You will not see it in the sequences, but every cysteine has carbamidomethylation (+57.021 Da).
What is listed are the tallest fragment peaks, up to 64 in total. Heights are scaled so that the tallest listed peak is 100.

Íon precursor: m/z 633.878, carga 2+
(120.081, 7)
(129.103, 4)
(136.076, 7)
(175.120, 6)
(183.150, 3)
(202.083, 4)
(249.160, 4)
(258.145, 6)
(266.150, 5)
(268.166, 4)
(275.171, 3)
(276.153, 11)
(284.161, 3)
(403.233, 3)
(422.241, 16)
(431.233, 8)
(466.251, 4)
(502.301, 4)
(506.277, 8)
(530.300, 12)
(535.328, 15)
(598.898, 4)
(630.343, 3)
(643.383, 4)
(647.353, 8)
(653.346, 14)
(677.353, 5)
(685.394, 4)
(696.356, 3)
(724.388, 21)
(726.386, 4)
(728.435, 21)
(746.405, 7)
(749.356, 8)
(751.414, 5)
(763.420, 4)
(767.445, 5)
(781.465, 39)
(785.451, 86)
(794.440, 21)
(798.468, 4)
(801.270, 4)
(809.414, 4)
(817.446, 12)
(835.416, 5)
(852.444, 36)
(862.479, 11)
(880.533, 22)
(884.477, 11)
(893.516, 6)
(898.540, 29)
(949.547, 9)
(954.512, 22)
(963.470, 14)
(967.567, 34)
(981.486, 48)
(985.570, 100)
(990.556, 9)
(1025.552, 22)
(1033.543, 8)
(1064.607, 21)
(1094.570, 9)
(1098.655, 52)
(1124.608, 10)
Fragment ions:
- y1, 175.120
- y6, 728.435
- y7, 785.451
- y8, 898.540
- y9, 985.570
- y10, 1098.655
- y7-18, 767.445
- y8-18, 880.533
- y9-18, 967.567
- internal SLG, 258.145
- internal LGP, 268.166
Suggested sequence: APLSLGPLLETR
ID confidence: 0.99
Competing matches: none
Mods: none
Formula: C57H99N15O17
Calculated monoisotopic mass: 1265.7343 Da
Share of listed intensity explained: 40%
Protein match: Dynactin subunit 4 (BN1205_101340, B6K9R7)
Protein's organism: Toxoplasma gondii
Observed mass: 1265.741 Da

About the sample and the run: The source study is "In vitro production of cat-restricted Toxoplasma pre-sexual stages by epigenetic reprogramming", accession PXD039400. Species in the dataset: Homo sapiens and Toxoplasma gondii RH. The sample: strain: RH AP2XII-1 mAID / AP2XI-2 mAID; material: infected human foreskin fibroblast cells; genotype: AP2XII-1 and AP2XI-2 conditional double knockdown (auxin-inducible degron); treatment: indole-3-acetic acid (AP2 depletion); time: 48 h; medium: DMEM with 10% fetal bovine serum. Cleaved with trypsin. Note that the instrument was Q Exactive HF.